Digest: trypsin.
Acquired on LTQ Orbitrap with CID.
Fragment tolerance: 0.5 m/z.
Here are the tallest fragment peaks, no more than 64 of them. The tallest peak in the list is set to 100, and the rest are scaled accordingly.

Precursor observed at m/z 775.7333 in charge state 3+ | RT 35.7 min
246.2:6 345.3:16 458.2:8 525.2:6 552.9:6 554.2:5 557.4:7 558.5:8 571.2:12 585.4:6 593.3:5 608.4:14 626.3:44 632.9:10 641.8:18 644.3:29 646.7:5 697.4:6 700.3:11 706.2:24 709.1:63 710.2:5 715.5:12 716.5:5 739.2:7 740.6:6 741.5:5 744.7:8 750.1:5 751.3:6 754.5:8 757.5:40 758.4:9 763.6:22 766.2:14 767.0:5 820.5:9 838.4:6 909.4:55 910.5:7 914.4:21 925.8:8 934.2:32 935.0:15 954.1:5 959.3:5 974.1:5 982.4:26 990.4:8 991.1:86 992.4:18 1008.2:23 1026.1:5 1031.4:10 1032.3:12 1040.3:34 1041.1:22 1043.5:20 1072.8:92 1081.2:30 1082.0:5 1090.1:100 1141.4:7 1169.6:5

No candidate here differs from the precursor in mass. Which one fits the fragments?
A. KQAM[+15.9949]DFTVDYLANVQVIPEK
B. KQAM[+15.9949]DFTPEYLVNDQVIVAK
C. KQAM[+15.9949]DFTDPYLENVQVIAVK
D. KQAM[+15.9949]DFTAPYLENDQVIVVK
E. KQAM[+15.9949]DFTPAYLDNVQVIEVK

Result: D, KQAM[+15.9949]DFTAPYLENDQVIVVK.

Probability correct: 0.99
Matched peaks: 1090.1 -> b19^2, 991.1 -> b17^2, 709.1 -> y12^2, 909.4 -> b8, 1040.3 -> b18^2, 934.2 -> b16^2, 1081.2 -> b19-H2O^2, 982.4 -> b17-NH3^2 or b17-H2O^2, 706.2 -> b12^2, 763.6 -> b13^2, 914.4 -> y8, 1043.5 -> y9, 641.8 -> b11^2, 345.3 -> y3, 1031.4 -> b18-H2O^2, 632.9 -> b11-H2O^2, 458.2 -> y4 or b4-NH3, 754.5 -> b13-H2O^2, 744.7 -> y13^2, 557.4 -> y5, 910.5 -> b8+i, 697.4 -> b12-H2O^2, 838.4 -> b7, 585.4 -> b10^2, 246.2 -> y2, 1169.6 -> b10